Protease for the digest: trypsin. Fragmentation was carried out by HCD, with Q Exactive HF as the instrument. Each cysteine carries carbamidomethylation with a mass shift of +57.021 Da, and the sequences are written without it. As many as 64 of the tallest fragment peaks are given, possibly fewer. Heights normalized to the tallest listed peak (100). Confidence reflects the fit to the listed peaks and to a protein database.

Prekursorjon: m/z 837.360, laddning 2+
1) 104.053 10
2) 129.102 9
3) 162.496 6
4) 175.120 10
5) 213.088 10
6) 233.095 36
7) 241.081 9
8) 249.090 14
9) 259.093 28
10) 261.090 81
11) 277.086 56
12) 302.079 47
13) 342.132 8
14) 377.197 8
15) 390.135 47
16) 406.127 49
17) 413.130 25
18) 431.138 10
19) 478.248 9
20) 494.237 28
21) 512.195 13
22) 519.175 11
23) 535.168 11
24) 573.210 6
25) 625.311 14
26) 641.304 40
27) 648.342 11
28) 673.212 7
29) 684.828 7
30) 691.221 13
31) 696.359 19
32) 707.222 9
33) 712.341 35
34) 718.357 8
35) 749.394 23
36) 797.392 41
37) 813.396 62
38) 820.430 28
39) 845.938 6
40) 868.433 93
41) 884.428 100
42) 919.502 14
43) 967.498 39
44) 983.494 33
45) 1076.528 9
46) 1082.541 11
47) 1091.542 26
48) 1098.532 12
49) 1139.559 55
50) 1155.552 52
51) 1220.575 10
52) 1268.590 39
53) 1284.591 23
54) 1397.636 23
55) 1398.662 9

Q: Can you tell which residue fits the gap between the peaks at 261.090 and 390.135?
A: A difference of 129.045 is observed; it matches glutamate (E), residue mass 129.043.

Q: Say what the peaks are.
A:
* 175.120 = y1
* 494.237 = y4
* 641.304 = y5
* 712.341 = y6
* 813.396 = y7
* 884.428 = y8
* 983.494 = y9
* 1098.532 = y10
* 1155.552 = y11
* 1284.591 = y12
* 261.090 = b2
* 390.135 = b3
* 519.175 = b4
* 691.221 = b6
* 648.342 = y6-CH4SO
* 749.394 = y7-CH4SO
* 820.430 = y8-CH4SO
* 919.502 = y9-CH4SO
* 1091.542 = y11-CH4SO
* 673.212 = b6-H2O
* 233.095 = a2
* 241.081 = int EE-H2O
* 249.090 = int TM[+15.9949]
* 259.093 = int EE
* 431.138 = int EEGD
* 104.053 = immonium M

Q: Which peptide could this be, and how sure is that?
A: MEEEGDVATAFTM[+15.9949]AR 0.85 / M[+15.9949]EEEGDVATAFTMAR 0.10

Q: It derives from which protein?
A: Ribose-phosphate pyrophosphokinase 4 (PRS4, Q680A5), residues 125 to 139; the same sequence is also encoded elsewhere (other genes: 2).

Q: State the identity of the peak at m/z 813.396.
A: The peak at m/z 813.396 is assigned to y7, which represents the last 7 residues (TAFTMAR), charge 1+.

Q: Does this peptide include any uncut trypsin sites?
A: No.